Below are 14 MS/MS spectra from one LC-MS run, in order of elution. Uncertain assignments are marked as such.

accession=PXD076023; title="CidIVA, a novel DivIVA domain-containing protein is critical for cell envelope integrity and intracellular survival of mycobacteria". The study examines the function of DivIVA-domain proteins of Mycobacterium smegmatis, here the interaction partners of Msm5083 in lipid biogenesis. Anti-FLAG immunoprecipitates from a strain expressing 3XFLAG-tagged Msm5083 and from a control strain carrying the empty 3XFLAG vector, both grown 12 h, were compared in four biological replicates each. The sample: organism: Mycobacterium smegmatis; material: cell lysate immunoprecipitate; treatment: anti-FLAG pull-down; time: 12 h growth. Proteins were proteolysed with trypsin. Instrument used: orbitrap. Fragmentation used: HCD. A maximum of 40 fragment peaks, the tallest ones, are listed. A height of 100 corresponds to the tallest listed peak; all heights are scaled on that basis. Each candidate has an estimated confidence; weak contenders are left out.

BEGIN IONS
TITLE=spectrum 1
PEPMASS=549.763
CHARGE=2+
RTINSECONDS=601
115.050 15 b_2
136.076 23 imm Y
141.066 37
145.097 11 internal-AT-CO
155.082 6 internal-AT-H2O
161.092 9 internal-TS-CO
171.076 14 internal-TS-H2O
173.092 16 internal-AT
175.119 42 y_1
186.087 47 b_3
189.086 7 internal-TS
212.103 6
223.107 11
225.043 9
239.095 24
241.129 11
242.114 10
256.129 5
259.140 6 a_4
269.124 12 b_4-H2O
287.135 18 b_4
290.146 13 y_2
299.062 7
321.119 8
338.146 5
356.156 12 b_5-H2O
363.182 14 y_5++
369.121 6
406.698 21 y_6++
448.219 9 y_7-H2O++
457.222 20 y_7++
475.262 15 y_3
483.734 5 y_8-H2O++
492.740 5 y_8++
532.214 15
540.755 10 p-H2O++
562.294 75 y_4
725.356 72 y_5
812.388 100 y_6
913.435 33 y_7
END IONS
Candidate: GGATSYSK(+57.02)DR [75%]

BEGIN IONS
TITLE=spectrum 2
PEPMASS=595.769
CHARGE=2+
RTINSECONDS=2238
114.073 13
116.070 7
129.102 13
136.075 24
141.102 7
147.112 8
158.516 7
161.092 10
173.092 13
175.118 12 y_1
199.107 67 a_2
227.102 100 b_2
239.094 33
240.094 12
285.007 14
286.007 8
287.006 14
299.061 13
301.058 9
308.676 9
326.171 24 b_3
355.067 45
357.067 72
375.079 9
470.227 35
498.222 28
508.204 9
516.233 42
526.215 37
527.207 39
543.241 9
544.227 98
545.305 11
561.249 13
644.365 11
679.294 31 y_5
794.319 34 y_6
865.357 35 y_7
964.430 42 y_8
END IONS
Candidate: PEVADMVC(+57.02)NR [99%]
Modified residues: carbamidomethylation on C8; Molecular formula: C47H79N15O17S2; Order taken from the database: P1-E2, M6-N9

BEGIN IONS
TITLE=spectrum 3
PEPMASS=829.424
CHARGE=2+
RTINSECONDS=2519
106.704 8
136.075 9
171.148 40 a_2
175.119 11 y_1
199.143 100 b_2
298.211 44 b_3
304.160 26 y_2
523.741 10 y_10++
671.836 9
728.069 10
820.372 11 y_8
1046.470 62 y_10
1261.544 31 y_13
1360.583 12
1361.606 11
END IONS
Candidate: VVVVGGTPEAAASTN(+0.98)ER [90%]
Modified residues: deamidation on N15; Molecular formula: C69H116N20O27; Order taken from the database: G5-T7, P8-E9, A10-N15

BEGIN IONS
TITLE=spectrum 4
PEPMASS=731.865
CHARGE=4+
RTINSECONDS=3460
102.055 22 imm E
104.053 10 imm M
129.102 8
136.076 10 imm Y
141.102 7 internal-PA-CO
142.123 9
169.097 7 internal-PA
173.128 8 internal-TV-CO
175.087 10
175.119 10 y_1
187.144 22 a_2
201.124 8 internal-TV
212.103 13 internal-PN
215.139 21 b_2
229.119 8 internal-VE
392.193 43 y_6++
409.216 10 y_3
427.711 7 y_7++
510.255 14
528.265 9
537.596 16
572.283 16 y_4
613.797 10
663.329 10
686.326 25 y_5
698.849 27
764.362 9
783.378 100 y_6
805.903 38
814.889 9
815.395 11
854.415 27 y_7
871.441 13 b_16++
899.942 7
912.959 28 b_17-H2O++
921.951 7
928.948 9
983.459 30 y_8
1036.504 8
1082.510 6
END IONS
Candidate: ITPAGLKESHPH(+57.02)DVAMTVEAPNYYAR [10%] / ITPAGLKESH(+57.02)PHDVAMTVEAPNYYAR [10%] / ITPAGLK(+57.02)ESHPHDVAMTVEAPNYYAR [10%]

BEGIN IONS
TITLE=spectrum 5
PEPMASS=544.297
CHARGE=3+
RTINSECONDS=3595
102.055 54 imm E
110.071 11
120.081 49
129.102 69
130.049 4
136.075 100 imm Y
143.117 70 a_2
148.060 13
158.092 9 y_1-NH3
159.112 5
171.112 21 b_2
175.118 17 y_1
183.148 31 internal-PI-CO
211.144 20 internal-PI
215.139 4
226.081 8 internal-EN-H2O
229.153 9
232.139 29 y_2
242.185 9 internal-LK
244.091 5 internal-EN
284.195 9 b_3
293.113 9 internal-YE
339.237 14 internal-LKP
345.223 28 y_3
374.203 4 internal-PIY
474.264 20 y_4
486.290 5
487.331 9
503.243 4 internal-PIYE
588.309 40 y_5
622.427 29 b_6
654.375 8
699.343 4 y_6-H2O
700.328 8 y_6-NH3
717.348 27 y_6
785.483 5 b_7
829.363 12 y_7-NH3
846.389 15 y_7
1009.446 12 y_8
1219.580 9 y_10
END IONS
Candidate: GLLKPIYEENQ(+0.98)LGR [98%]
Modified residues: deamidation on Q11; Molecular formula: C73H119N19O23; Order taken from the database: G1-L2, P5-I6

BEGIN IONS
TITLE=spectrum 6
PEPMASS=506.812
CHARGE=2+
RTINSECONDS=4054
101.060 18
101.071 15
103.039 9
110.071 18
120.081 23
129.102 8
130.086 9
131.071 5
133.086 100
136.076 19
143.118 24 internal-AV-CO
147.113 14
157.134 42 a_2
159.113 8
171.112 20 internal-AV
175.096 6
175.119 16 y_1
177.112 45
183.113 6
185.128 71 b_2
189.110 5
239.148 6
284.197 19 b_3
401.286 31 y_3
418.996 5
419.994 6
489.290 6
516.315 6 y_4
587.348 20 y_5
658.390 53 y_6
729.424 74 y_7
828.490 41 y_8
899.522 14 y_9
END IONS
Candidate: LAVAAAN(+0.98)LLR [99%]
Modified residues: deamidation on N7; Molecular formula: C45H81N13O13; Order taken from the database: none

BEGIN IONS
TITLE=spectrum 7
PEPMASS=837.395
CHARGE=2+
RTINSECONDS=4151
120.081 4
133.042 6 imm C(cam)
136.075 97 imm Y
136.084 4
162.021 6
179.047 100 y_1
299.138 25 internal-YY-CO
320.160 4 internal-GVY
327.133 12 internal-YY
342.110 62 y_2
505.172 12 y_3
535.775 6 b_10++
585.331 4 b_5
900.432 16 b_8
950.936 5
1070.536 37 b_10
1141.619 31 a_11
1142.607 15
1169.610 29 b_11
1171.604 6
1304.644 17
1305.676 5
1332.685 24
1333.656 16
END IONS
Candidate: ISRVEAEDLGVYYC(+57.02) [90%]
Modified residues: carbamidomethylation on C14; Molecular formula: C73H112N18O25S; Order taken from the database: I1-E5, A6-D8, L9-G10

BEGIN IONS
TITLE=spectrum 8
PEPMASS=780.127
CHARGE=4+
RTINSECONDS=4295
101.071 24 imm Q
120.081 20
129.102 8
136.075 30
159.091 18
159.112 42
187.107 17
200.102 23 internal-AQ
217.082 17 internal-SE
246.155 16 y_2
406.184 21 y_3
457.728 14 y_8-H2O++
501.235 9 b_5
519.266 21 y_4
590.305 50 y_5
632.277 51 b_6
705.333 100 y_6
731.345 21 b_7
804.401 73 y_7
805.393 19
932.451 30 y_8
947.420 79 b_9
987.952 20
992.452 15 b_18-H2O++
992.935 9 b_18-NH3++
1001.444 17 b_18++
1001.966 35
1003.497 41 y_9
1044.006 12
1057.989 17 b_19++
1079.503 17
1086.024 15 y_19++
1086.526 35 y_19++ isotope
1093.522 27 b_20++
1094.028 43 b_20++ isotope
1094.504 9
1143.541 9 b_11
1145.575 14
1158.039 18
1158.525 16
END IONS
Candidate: RSEAGMVTDPVTC(+57.02)R(+14.02)PDNTLAQVDALC(+57.02)AR [55%] / RSEAGMVTDPVTC(+57.02)RPD(+14.02)NTLAQVDALC(+57.02)AR [30%]

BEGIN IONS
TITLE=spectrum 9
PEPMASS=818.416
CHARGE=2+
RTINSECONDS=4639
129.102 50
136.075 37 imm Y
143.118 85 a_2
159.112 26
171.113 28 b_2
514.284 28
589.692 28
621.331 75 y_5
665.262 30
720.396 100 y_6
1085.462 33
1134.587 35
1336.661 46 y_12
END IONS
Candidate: GLEDSSDLVVSPYVR [90%]
Modified residues: none; Molecular formula: C71H114N18O26; Order taken from the database: G1-L2, D4-V9, S11-R15

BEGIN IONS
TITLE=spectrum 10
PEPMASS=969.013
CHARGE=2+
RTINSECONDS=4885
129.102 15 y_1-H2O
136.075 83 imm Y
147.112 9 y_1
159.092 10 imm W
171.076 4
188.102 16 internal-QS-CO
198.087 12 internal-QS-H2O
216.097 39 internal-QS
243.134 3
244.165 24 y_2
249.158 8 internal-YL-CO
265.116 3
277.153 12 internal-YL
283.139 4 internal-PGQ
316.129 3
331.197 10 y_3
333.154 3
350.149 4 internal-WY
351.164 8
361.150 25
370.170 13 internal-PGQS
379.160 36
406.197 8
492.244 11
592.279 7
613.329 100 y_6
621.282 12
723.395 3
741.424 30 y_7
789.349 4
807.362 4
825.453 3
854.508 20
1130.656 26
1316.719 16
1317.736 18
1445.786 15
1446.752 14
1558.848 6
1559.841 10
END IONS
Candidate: KNYLAWYQQKPGQSPK via the M+1 peak [35%]

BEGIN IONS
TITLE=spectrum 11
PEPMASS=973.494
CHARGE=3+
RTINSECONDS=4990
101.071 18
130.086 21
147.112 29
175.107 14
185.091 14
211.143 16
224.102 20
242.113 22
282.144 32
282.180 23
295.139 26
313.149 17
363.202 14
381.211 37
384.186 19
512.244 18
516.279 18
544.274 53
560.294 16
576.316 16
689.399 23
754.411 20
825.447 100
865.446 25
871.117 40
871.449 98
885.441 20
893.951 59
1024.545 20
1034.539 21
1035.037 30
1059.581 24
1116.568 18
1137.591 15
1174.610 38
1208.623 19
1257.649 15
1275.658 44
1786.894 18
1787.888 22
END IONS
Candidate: none found

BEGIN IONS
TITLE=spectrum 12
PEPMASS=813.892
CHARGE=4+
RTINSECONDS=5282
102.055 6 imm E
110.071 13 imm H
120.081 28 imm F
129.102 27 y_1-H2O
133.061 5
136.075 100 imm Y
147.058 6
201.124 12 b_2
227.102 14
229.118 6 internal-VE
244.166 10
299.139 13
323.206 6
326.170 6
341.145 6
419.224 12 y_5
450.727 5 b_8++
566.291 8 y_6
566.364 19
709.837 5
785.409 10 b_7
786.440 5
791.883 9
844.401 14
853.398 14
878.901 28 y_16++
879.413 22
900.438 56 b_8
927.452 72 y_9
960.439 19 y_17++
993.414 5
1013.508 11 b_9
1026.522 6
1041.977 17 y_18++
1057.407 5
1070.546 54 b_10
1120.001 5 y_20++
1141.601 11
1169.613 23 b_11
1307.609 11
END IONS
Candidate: ISRVEAEDLGVYYC(+57.02)FQGSHIPYTFGGGTK via the M+1 peak [90%]
Modified residues: carbamidomethylation on C14; Molecular formula: C147H215N37O45S; Order taken from the database: I1-S2, R3-E7, C14-I20, P21-T23, G25-K29

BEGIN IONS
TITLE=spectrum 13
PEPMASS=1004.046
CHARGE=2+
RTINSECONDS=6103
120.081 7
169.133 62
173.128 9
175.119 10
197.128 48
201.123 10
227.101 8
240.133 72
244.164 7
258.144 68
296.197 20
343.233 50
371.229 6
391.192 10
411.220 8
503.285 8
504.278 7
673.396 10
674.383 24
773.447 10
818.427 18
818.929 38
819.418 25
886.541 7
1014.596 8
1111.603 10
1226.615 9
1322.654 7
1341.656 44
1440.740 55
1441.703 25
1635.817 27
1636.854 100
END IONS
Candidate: no reliable match

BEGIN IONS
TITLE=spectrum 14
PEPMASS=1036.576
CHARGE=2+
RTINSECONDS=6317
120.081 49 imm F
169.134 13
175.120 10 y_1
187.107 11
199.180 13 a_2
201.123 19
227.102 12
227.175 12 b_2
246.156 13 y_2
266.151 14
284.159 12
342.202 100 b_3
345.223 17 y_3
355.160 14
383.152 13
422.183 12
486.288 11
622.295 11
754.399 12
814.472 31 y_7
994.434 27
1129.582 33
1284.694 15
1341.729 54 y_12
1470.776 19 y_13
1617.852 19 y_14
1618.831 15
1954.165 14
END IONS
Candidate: ILDIFEGTQQIQ(+0.98)QLVVAR [45%] / ILDIFEGTQQIQQ(+0.98)LVVAR [45%]